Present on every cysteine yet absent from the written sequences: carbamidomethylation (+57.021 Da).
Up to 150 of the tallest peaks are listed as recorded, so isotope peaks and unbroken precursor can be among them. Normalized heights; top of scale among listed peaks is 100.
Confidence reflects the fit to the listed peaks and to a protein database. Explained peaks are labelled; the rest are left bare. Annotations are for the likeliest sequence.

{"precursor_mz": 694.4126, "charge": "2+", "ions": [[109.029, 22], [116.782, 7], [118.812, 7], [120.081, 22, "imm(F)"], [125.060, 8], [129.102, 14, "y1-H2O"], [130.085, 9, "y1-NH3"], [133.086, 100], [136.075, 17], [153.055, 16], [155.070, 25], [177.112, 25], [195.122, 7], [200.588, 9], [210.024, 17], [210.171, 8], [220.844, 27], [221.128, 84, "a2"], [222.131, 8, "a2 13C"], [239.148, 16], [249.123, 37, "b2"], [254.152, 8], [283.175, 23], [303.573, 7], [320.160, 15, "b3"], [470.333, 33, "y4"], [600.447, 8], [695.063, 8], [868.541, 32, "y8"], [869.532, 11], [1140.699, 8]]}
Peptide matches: {"TFASLGLLDPLLK": 0.90}
PTMs: none
Calculated monoisotopic mass: 1386.8123 Da
Precursor error: -1.2 ppm
Bond coverage: 4 of 12
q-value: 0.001
Order not shown by the fragments: T1-F2, S4-L5, G6-D9, P10-K13

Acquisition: Proteins were proteolysed with trypsin. Acquired on Orbitrap Fusion. Multiply charged fragments may be listed at their singly charged m/z, since the data were charge-deconvoluted.